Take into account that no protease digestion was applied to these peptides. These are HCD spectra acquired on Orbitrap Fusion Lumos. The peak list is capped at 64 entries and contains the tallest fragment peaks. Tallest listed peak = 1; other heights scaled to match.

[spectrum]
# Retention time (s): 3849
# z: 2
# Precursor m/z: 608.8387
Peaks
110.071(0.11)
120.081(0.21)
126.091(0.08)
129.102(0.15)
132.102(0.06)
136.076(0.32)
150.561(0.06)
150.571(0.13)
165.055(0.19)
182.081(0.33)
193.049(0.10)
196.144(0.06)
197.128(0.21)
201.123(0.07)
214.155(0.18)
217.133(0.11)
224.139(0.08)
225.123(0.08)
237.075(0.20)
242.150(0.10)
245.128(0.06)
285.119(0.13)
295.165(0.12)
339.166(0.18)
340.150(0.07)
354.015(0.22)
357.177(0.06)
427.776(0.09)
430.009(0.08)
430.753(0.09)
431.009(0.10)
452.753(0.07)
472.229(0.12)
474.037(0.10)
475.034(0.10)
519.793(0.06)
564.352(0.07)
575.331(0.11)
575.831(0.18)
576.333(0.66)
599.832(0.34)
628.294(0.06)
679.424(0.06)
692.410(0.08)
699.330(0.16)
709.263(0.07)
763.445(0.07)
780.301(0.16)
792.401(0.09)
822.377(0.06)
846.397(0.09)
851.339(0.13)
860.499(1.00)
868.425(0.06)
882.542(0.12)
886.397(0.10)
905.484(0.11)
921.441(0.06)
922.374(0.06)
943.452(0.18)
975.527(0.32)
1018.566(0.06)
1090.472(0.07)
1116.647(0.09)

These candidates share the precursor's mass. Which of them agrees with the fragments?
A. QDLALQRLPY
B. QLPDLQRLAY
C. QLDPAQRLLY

Answer: C

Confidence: 99%
Fragment annotation:
imm Y: 136.076
y1: 182.081
a2: 214.155
b2-H2O: 224.139
b2-NH3: 225.123
b2: 242.150
y2: 295.165
b3-H2O: 339.166
b3-NH3: 340.150
b3: 357.177
y7(2+): 430.753
b8-H2O(2+): 452.753
y4: 564.352
parent-H2O(2+): 599.832
internal PAQRLL: 679.424
y5: 692.410
y6: 763.445
b7-NH3: 792.401
y7: 860.499
b8-NH3: 905.484
y8: 975.527
b9-NH3: 1018.566